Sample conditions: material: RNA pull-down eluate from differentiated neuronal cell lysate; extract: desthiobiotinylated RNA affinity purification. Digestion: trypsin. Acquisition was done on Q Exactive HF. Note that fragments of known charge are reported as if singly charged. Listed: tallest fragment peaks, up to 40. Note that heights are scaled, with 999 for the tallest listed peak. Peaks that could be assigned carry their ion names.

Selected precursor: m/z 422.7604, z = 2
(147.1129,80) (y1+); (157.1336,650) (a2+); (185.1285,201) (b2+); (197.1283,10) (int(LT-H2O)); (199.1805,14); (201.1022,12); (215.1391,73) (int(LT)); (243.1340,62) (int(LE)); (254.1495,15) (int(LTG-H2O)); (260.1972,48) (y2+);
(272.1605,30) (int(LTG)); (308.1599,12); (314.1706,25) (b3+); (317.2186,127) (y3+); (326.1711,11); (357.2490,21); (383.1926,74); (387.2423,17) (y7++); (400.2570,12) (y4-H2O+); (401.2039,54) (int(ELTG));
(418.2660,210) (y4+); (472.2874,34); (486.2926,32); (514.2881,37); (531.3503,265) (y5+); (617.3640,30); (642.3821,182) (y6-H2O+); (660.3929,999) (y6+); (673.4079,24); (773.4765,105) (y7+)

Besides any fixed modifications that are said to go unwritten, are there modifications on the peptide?
No reportable modification.

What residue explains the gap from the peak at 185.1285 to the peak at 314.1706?
A residue mass of 129.0426, that of glutamate (E), matches the observed gap of 129.0421.

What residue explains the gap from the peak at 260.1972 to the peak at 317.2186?
The residue matching the gap of 57.0214 is glycine (G), residue mass 57.0215.

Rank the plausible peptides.
ALELTGLK - very high, 99%

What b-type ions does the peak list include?
b2 and b3.